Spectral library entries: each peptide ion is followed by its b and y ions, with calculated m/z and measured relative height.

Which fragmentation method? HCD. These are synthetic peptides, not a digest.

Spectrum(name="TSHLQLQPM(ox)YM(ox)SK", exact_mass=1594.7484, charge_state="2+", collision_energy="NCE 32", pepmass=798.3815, x=[147.113, 234.145, 326.146, 381.180, 439.230, 453.246, 526.763, 544.244, 567.289, 680.373, 704.342, 725.329, 747.858, 788.332, 808.431, 905.484, 916.390, 1029.474, 1052.519, 1157.533, 1215.583, 1270.617], intensity=[50, 140, 1000, 120, 420, 30, 20, 130, 400, 300, 180, 190, 30, 600, 400, 10, 70, 180, 40, 150, 20, 90], ann=["y1", "y2", "b3", "y3", "b4", "b8^2", "b9^2", "y4", "b5", "b6", "y11^2", "b12^2", "y12^2", "y6", "b7", "b8", "y7", "y8", "b9", "y9", "b10", "y10"])

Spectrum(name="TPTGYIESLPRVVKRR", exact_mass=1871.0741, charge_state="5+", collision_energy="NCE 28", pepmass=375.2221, x=[175.119, 199.108, 304.207, 341.901, 357.177, 370.912, 413.926, 451.621, 455.806, 512.349, 520.240, 555.865, 620.386, 633.324], intensity=[90, 40, 70, 30, 130, 390, 1000, 130, 100, 30, 180, 120, 70, 20], ann=["y1", "b2", "y7^3", "y8^3", "b4", "y9^3", "y10^3", "y11^3", "y7^2", "y8^2", "b5", "y9^2", "y10^2", "b6"])

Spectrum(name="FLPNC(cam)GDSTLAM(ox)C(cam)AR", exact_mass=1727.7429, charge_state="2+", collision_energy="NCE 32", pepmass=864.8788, x=[175.119, 246.156, 261.160, 406.187, 553.222, 624.259, 629.255, 686.276, 734.802, 737.343, 791.345, 838.391, 925.423, 1040.450, 1097.471, 1257.502, 1371.545, 1468.598], intensity=[90, 50, 80, 150, 150, 290, 50, 50, 1000, 190, 50, 130, 270, 80, 270, 250, 100, 130], ann=["y1", "y2", "b2", "y3", "y4", "y5", "y11^2", "y12^2", "y13^2", "y6", "y14^2", "y7", "y8", "y9", "y10", "y11", "y12", "y13"])

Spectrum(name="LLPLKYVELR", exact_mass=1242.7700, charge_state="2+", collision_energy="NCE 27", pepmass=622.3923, x=[227.175, 288.203, 324.228, 404.240, 460.782, 509.308, 516.314, 565.850, 679.377, 807.472, 920.556, 1017.609], intensity=[50, 50, 10, 30, 10, 1000, 20, 50, 90, 70, 20, 140], ann=["b2", "y2", "b3", "y6^2", "y7^2", "y8^2", "y4", "y9^2", "y5", "y6", "y7", "y8"])

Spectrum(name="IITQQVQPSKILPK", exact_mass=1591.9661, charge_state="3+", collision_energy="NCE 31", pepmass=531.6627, x=[147.113, 227.175, 244.166, 328.223, 357.250, 391.760, 456.282, 470.334, 505.324, 569.353, 584.340, 598.429, 633.382, 683.409, 683.906, 685.461, 740.448, 782.513, 910.572, 1009.640, 1123.647, 1137.699, 1236.731], intensity=[40, 250, 470, 30, 70, 70, 50, 20, 20, 160, 50, 10, 110, 20, 1000, 30, 190, 520, 120, 150, 200, 100, 30], ann=["y1", "b2", "y2", "b3", "y3", "y7^2", "b4", "y4", "y9^2", "y10^2", "b5", "y5", "y11^2", "b6", "y12^2", "y6", "y13^2", "y7", "y8", "y9", "b10", "y10", "b11"])

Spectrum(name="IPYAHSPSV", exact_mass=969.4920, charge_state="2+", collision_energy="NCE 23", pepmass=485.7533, x=[118.086, 205.118, 211.144, 302.171, 380.685, 389.203, 427.214, 429.211, 526.262, 582.303, 597.299, 669.336, 760.362, 853.420, 857.415], intensity=[20, 10, 70, 80, 30, 40, 80, 1000, 20, 20, 20, 50, 140, 20, 250], ann=["y1", "y2", "b2", "y3", "y7^2", "y4", "b8^2", "y8^2", "y5", "b5", "y6", "b6", "y7", "b8", "y8"])

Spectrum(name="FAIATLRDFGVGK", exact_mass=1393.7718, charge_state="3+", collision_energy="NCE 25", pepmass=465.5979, x=[147.113, 204.134, 219.113, 332.197, 446.256, 496.780, 507.293, 532.298, 588.840, 624.359], intensity=[20, 50, 200, 20, 10, 90, 40, 390, 1000, 470], ann=["y1", "y2", "b2", "b3", "y8^2", "y9^2", "y5", "y10^2", "y11^2", "y12^2"])

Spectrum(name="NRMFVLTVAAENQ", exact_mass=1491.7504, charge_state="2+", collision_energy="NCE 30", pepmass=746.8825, x=[147.076, 261.119, 271.151, 381.210, 390.162, 402.192, 431.734, 461.199, 481.268, 516.787, 532.236, 549.260, 552.305, 631.305, 648.329, 673.848, 732.352, 761.413, 845.436, 862.460, 944.505, 961.529, 1032.566, 1103.603, 1232.646, 1346.688], intensity=[700, 1000, 60, 20, 150, 40, 230, 180, 320, 380, 210, 100, 80, 80, 280, 40, 40, 380, 100, 590, 40, 950, 750, 570, 730, 220], ann=["y1", "y2", "b2", "b6^2", "y3", "b3", "b7^2", "y4", "b8^2", "b9^2", "y5", "b4", "b10^2", "y6", "b5", "b12^2", "y7", "b6", "y8", "b7", "y9", "b8", "b9", "b10", "b11", "b12"])

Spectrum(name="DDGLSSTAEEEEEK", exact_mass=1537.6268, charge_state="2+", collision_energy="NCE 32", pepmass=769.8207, x=[147.113, 231.061, 276.155, 288.083, 401.167, 405.198, 488.199, 534.241, 663.283, 792.326, 863.363, 964.411, 1051.443, 1138.475], intensity=[70, 390, 110, 1000, 130, 110, 40, 140, 160, 210, 420, 280, 350, 790], ann=["y1", "b2", "y2", "b3", "b4", "y3", "b5", "y4", "y5", "y6", "y7", "y8", "y9", "y10"])

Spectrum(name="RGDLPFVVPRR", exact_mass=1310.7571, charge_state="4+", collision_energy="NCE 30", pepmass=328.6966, x=[175.119, 214.130, 214.640, 264.174, 290.848, 313.708, 329.157, 387.243, 428.273, 435.769, 442.241, 527.341, 626.410], intensity=[70, 20, 20, 20, 20, 50, 1000, 150, 60, 90, 80, 20, 20], ann=["y1", "b2", "y3^2", "y4^2", "y7^3", "y5^2", "b3", "y6^2", "y3", "y7^2", "b4", "y4", "y5"])

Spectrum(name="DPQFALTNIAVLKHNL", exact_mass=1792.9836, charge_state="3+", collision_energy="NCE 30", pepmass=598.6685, x=[132.102, 213.087, 246.145, 312.695, 341.146, 362.229, 383.204, 397.748, 454.290, 488.214, 511.299, 559.251, 561.835, 618.377, 624.383, 653.896, 672.335, 723.451, 727.430, 773.383, 774.930, 791.459, 794.488, 831.952, 887.426, 907.572, 1000.510, 1021.615, 1071.547, 1122.663, 1235.747, 1306.784], intensity=[200, 490, 180, 50, 610, 170, 870, 230, 70, 310, 600, 360, 600, 440, 600, 710, 280, 710, 760, 140, 40, 170, 1000, 20, 240, 150, 50, 130, 40, 110, 30, 30], ann=["y1", "b2", "y2", "y5^2", "b3", "y6^2", "y3", "y7^2", "y8^2", "b4", "y4", "b5", "y10^2", "y11^2", "y5", "y12^2", "b6", "y6", "y13^2", "b7", "b14^2", "y14^2", "y7", "b15^2", "b8", "y8", "b9", "y9", "b10", "y10", "y11", "y12"])

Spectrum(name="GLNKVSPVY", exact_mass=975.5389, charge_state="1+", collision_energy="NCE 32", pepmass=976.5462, x=[171.113, 281.150, 285.156, 378.202, 413.251, 465.234, 512.319, 564.303, 599.351, 692.398, 696.404, 795.472, 806.441], intensity=[120, 30, 250, 110, 270, 130, 1000, 50, 760, 70, 60, 120, 40], ann=["b2", "y2", "b3", "y3", "b4", "y4", "b5", "y5", "b6", "y6", "b7", "b8", "y7"])

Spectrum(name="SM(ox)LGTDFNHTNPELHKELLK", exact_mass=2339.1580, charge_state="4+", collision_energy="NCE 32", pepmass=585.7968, x=[147.113, 235.075, 260.197, 348.159, 373.281, 384.242, 440.784, 486.940, 502.324, 524.955, 553.832, 573.977, 610.854, 612.320, 630.419, 646.002, 661.377, 665.009, 702.704, 729.907, 767.477, 786.928, 860.462, 880.561, 917.976, 968.500, 997.010, 1106.657, 1220.700, 1321.747], intensity=[490, 1000, 120, 110, 50, 250, 270, 60, 130, 30, 280, 160, 90, 90, 260, 170, 130, 780, 630, 160, 240, 100, 120, 130, 150, 170, 250, 110, 40, 30], ann=["y1", "b2", "y2", "b3", "y3", "y6^2", "y7^2", "y12^3", "y4", "y13^3", "y9^2", "y14^3", "y10^2", "y15^3", "y5", "y16^3", "y11^2", "y17^3", "y18^3", "y12^2", "y6", "y13^2", "y14^2", "y7", "y15^2", "y16^2", "y17^2", "y9", "y10", "y11"])

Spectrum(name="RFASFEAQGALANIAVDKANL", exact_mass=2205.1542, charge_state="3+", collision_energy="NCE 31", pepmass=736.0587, x=[132.102, 246.145, 304.177, 317.182, 369.682, 375.214, 405.201, 445.277, 462.246, 469.230, 497.741, 533.259, 560.304, 589.801, 609.314, 625.320, 659.372, 682.341, 730.409, 738.357, 738.883, 774.402, 809.394, 843.493, 937.453, 957.536, 981.016, 994.474, 1028.573, 1038.037, 1065.511, 1141.658, 1178.595, 1249.632, 1269.716, 1363.675], intensity=[50, 120, 20, 30, 40, 60, 170, 130, 60, 150, 1000, 600, 310, 320, 120, 140, 350, 160, 890, 380, 440, 40, 240, 130, 210, 260, 90, 200, 210, 70, 710, 50, 200, 130, 40, 140], ann=["y1", "y2", "b2", "y3", "b6^2", "b3", "b7^2", "y4", "b4", "b8^2", "b9^2", "b10^2", "y5", "b11^2", "b5", "b12^2", "y6", "b13^2", "y7", "b6", "b14^2", "b15^2", "b7", "y8", "b8", "y9", "b19^2", "b9", "y10", "b20^2", "b10", "y11", "b11", "b12", "y13", "b13"])